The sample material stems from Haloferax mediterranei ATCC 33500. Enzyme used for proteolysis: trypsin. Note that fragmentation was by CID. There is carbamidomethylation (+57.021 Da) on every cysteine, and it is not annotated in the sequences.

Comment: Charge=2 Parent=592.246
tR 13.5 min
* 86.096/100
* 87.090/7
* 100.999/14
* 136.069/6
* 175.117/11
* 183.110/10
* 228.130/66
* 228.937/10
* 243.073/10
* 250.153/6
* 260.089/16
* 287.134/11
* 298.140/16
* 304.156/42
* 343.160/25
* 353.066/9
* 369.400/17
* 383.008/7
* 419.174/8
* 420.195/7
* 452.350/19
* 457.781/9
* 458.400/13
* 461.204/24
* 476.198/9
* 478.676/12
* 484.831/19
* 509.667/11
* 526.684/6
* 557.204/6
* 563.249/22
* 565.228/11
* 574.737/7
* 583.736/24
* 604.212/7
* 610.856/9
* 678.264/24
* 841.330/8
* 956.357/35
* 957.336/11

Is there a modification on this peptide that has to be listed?
No, there is none to report.

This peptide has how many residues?
A total of 10 residues.

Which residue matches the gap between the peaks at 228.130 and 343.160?
That is a gap of 115.030, so it matches aspartate (D) (residue mass 115.027).

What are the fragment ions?
ion	m/z
y1	175.117
y2	304.156
y4	476.198
y5	563.249
y6	678.264
y7	841.330
y8	956.357
y8++	478.676
b2	228.130
b3	343.160
y2-NH3	287.134
b5-NH3	604.212
precursor-NH3++	583.736
imm L/I	86.096

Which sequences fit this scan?
LNDYDSGDER
Confidence: high

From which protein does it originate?
Uncharacterized protein (HFX_1950, I3R5Y6), residues 44 to 53.

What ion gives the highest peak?
Identity of m/z 86.096: imm L/I - the immonium ion of leucine or isoleucine.

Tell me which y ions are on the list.
y1, y2, y4, y5, y6, y7 and y8.

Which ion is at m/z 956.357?
The peak at m/z 956.357 belongs to y8, i.e. the last 8 residues (DYDSGDER), charge 1+.